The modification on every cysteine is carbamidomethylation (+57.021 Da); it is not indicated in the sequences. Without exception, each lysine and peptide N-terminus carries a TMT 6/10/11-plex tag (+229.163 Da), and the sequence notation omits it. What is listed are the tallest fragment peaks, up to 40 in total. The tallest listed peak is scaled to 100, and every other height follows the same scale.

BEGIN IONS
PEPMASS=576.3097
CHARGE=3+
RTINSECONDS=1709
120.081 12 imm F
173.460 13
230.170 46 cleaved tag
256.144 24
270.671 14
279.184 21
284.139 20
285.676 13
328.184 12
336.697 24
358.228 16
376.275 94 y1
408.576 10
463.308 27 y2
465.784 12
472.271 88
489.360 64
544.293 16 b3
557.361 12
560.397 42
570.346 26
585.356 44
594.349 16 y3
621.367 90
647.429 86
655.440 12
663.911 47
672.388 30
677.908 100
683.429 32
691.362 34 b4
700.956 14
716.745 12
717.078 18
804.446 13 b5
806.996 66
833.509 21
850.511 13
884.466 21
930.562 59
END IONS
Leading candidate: EANFLAEEMSK [very strong, 99%]
Chemical formula: C70[13C]8H125N15[15N]2O24S; Calculated monoisotopic mass: 1725.9013 Da; Explained intensity: 19%; Cleavages seen: 6 of 10; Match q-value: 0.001; Protein: Kinesin-like protein KIF13A (KIF13A, Q9H1H9); Location: 691-701; Taxon: Homo sapiens; Residues the ladder does not order: E1-N3, A6-E8

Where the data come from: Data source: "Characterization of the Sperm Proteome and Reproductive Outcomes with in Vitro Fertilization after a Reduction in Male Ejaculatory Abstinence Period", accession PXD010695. The sample comes from Homo sapiens. Conditions of this sample: material: sperm from semen; clinical group: normal. The proteins were cleaved with trypsin. Tandem mass spectra were obtained on Orbitrap Fusion by means of HCD fragmentation.